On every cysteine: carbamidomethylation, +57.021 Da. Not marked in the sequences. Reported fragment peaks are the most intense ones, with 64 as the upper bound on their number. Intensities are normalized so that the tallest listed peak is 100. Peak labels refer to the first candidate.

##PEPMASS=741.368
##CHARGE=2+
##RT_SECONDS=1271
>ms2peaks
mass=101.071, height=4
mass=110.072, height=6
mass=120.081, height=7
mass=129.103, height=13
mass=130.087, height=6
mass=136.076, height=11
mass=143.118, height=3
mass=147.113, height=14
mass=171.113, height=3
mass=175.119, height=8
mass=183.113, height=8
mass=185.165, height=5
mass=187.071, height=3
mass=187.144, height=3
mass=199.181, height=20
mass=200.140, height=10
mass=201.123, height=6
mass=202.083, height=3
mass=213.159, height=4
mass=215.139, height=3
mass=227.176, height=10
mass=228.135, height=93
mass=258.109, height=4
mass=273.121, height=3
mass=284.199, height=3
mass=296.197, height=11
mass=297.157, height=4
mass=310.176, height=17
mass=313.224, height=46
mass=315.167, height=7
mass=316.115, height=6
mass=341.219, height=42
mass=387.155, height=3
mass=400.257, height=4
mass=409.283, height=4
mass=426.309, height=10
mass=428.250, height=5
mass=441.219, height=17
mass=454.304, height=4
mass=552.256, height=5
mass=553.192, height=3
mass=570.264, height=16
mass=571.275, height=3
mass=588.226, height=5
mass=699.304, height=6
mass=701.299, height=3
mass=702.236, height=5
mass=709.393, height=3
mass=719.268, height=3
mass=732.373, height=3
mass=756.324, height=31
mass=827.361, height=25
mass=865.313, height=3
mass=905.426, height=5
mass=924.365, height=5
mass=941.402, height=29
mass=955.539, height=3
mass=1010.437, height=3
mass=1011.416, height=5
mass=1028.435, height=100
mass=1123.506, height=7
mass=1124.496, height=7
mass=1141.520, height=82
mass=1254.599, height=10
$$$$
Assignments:
y1 147.113
y2 310.176
y3 441.219
y4 570.264
y5 699.304
y6 756.324
y7 827.361
y8 941.402
y9 1028.435
y10 1141.520
y11 1254.599
b3 228.135
b4 341.219
b5 454.304
y1-18 129.103
y1-17 130.087
y9-17 1011.416
y10-18 1123.506
y10-17 1124.496
b8-17 709.393
a3 200.140
a4 313.224
a5 426.309
int(GL-28) 143.118
int(GL) 171.113
int(LS-18) 183.113
int(GE) 187.071
int(LI-28) 199.181
int(LS) 201.123
int(SN) 202.083
int(LI) 227.176
int(AGE) 258.109
int(SNA) 273.121
int(GLI) 284.199
int(LSN-18) 297.157
int(LSN) 315.167
int(GEE) 316.115
int(ILSN) 428.250
Imm-Y 136.076
Top hit: GGLILSNAGEEMYK 99%
Modified residues: none; Bond coverage: 11 of 13; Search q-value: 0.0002; Protein's organism: Vibrio cholerae; Observed mass: 1480.721 Da; Residues whose order the peaks leave open: G1-L3

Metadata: Taxon: Vibrio cholerae O1 biovar El Tor str. N16961. Sample conditions: strain: N16961; material: membrane fraction; fraction: gel band 10. The protease used was trypsin. The instrument used was Orbitrap Fusion Lumos.